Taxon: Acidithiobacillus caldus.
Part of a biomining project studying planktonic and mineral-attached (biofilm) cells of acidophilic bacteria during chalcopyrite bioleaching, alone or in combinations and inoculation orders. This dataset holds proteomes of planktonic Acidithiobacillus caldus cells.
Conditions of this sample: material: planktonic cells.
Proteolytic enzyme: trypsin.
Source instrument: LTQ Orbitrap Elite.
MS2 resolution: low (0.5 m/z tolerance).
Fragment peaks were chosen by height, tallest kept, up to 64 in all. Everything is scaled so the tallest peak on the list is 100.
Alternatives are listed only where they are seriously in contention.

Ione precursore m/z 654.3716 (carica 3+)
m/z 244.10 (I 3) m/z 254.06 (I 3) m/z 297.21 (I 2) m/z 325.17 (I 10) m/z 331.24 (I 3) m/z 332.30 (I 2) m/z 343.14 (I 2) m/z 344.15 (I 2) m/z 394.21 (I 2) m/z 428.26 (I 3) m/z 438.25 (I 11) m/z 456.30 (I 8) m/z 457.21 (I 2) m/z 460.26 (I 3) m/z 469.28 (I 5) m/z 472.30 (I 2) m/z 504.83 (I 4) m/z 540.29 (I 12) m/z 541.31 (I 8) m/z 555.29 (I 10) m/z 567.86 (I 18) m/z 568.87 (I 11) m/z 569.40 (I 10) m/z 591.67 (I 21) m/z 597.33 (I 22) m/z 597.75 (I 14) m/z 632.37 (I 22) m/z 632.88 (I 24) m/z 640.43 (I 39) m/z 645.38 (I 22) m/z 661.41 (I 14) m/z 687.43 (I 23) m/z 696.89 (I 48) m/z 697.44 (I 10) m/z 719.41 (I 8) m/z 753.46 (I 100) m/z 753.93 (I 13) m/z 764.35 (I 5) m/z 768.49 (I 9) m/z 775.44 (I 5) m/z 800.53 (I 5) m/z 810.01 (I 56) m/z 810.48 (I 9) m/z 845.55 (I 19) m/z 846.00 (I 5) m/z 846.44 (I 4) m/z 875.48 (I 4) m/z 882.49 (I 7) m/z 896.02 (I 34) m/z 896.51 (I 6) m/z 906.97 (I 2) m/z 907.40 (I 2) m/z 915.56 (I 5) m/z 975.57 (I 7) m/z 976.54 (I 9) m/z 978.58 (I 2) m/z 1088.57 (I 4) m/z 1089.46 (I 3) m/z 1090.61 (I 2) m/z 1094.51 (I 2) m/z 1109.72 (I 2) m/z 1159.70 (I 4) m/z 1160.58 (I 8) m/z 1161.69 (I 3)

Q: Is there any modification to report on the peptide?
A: No, none to report.

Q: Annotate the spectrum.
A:
244.10  a(3)
325.17  b(4)-H2O
343.14  b(4)
438.25  b(5)-H2O
456.30  b(5)
457.21  b(5) isotope
504.83  y(10)++
540.29  y(11)++
569.40  b(6)
597.33  y(13)++
632.88  y(14)++
640.43  b(7)
661.41  y(15)++
687.43  y(7)
696.89  y(16)++
697.44  b(8)
753.46  y(17)++
768.49  b(9)
800.53  y(8)
810.01  y(18)++
845.55  y(19)++
882.49  b(11)
896.02  y(20)++
1161.69  b(14)

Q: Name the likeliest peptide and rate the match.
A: GLTAIIAGAGGAAHLPGMLAAK
Reliability: confident, 99%

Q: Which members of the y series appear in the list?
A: y7, y8, y10, y11, y13, y14, y15, y16, y17, y18, y19 and y20.

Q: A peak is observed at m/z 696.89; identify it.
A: m/z 696.89 = y(16)++; the last 16 residues (AGAGGAAHLPGMLAAK), charge 2+.

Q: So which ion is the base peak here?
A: m/z 753.46 is due to y(17)++, that is, the last 17 residues (IAGAGGAAHLPGMLAAK), charge 2+.